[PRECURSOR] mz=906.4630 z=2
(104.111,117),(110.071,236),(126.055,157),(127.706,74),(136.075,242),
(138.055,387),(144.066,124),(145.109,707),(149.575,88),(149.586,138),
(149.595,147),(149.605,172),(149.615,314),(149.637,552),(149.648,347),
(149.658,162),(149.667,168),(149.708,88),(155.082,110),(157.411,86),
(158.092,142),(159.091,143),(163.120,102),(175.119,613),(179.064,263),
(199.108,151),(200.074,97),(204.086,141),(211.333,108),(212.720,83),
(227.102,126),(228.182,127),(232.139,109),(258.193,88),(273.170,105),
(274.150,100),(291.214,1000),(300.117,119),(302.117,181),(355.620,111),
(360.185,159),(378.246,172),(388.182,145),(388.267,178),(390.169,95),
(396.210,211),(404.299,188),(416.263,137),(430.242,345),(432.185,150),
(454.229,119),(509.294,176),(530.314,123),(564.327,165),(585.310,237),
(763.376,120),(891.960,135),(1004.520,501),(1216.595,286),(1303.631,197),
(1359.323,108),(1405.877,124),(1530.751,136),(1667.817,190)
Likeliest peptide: (+144.10)-HGGLSPDLQSMEQIR
ID confidence: 99%
Other possibilities: n/a
Bonds covered: 8 of 14
Neutral mass: 1810.911 Da
Cleavage: one end was not made by the enzyme
What each peak is: Imm-H (110.07) | cleaved tag (145.11) | y1-NH3 (158.09) | y1 (175.12) | SPD internal (300.12) | b3 (396.21) | y3 (416.26) | PDLQ internal (454.23) | b4 (509.29) | y6 (763.38) | y8 (1004.52) | y10 (1216.60) | y11 (1303.63) | y14 (1530.75)

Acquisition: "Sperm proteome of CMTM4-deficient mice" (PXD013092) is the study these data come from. The specimen is from Mus musculus. Proteolytic enzyme: trypsin. The mass spectrometer was Q Exactive.